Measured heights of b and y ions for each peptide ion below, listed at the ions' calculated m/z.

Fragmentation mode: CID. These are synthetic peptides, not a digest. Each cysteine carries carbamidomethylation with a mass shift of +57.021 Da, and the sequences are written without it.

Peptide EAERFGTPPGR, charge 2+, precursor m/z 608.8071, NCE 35
175.1190  0.08 y1
201.0870  0.01 b2
232.1404  0.02 y2
264.1505  0.01 y5++
292.6612  0.02 y6++
317.1532  0.01 b5++
329.1932  0.09 y3
330.1296  0.01 b3
366.1954  0.21 y7++
426.2459  0.92 y4
444.2459  0.92 y8++
444.7141  0.92 b8++
486.2307  0.20 b4
493.2405  0.04 b9++
508.7672  0.07 y9++
527.2936  0.23 y5
544.2858  1.00 y10++
584.3151  0.27 y6
633.2991  0.03 b5
690.3206  0.05 b6
731.3835  0.43 y7
791.3682  0.43 b7
887.4846  0.03 y8
888.4210  0.02 b8
985.4738  0.01 b9
1016.5272  0.01 y9
1042.4952  0.40 b10
1087.5643  0.01 y10

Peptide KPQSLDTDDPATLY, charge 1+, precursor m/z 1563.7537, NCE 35
441.2456  0.01 b4
467.2500  0.01 y4
554.3297  0.02 b5
564.3028  0.02 y5
669.3566  0.09 b6
679.3297  0.01 y6
770.4043  0.02 b7
794.3567  0.01 y7
885.4312  0.18 b8
895.4044  0.01 y8
1000.4582  1.00 b9
1010.4313  0.01 y9
1097.5110  0.01 b10
1123.5154  0.01 y10
1168.5481  0.06 b11
1210.5474  0.03 y11
1269.5957  0.07 b12
1338.6060  0.12 y12
1382.6798  0.44 b13
1435.6587  0.04 y13

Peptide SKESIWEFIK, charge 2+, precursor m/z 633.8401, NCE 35
216.1343  0.17 b2
260.1969  0.02 y2
273.1501  0.01 b5++
345.1768  0.15 b3
366.1898  0.01 b6++
407.2653  0.14 y3
418.2393  0.01 y6++
432.2089  0.04 b4
526.2766  0.01 y8++
536.3079  0.13 y4
545.2930  0.19 b5
560.7873  0.01 b9++
590.3240  0.13 y9++
722.3872  0.52 y5
731.3723  0.08 b6
835.4713  0.16 y6
860.4149  0.12 b7
922.5033  0.66 y7
1007.4833  0.09 b8
1051.5459  1.00 y8
1120.5674  0.19 b9
1179.6409  0.01 y9

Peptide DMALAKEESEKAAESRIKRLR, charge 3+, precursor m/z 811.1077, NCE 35
247.0747  0.08 b2
288.2030  0.02 y2
318.1118  0.24 b3
343.2452  0.01 y5++
380.1889  0.01 b7++
421.2958  0.01 y6++
431.1959  0.08 b4
444.3041  0.02 y3
464.8118  0.21 y7++
488.2262  0.01 b9++
502.2330  0.08 b5
529.3331  0.03 y8++
564.8516  0.02 y9++
572.3991  0.02 y4
600.3702  0.07 y10++
630.3279  0.01 b6
652.3135  0.01 b12++
664.4177  0.14 y11++
685.4832  0.05 y5
687.8321  0.02 b13++
728.9390  0.15 y12++
752.3534  0.03 b14++
759.3705  0.58 b7
795.8694  0.04 b15++
836.9763  0.36 y14++
841.5843  0.01 y6
873.9200  0.03 b16++
888.4131  0.09 b8
901.4976  0.93 y15++
928.6163  0.05 y7
930.4620  0.03 b17++
965.5450  0.90 y16++
975.4452  0.02 b9
994.5095  0.04 b18++
1001.0636  1.00 y17++
1057.6056  0.25 y18++
1057.6589  0.25 y8
1072.5601  0.03 b19++
1093.1243  0.17 y19++
1104.4878  0.02 b10
1128.6960  0.03 y9
1129.1021  0.03 b20++
1158.6444  0.01 y20++
1199.7332  0.01 y10
1232.5828  0.01 b11
1303.6199  0.01 b12
1327.8281  0.01 y11
1374.6570  0.01 b13
1503.6996  0.05 b14
1543.9027  0.01 y13
1590.7316  0.01 b15
1672.9453  0.01 y14
1988.0117  0.01 b18